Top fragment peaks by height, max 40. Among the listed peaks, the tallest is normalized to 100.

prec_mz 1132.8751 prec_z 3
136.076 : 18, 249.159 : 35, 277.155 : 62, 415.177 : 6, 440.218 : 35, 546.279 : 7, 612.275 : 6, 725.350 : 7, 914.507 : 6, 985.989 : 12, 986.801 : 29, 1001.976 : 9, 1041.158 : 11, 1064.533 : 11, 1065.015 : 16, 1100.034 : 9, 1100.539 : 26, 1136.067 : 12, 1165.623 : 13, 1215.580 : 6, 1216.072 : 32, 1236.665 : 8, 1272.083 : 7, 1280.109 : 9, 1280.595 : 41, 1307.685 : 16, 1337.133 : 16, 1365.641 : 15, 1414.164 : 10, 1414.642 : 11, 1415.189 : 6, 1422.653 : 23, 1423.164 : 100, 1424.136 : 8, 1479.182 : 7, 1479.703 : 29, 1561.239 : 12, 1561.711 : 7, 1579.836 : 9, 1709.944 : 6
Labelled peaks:
- y4, 546.279
- y8, 914.507
- y15, 1579.836
- y18++, 985.989
- y20++, 1065.015
- y21++, 1100.539
- y22++, 1136.067
- y23++, 1216.072
- y24++, 1280.595
- y25++, 1337.133
- y26++, 1365.641
- y27++, 1422.653
- b2, 277.155
- b3, 440.218
- y24-NH3++, 1272.083
- y27-NH3++, 1414.164
- a2, 249.159
- imm(Y), 136.076
Best hit: LYYLNGIEC(+57.02)AASAMEMSAIAAHN(+0.98)AALLAYHR
Assignment confidence: 0.60
Next best: LYYLN(+0.98)GIEC(+57.02)AASAMEMSAIAAHNAALLAYHR (0.30)
Protein's organism: Homo sapiens
Observed mass: 3395.603 Da

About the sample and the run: Species: Homo sapiens. Proteins were digested with trypsin. For these spectra the fragmentation method was HCD.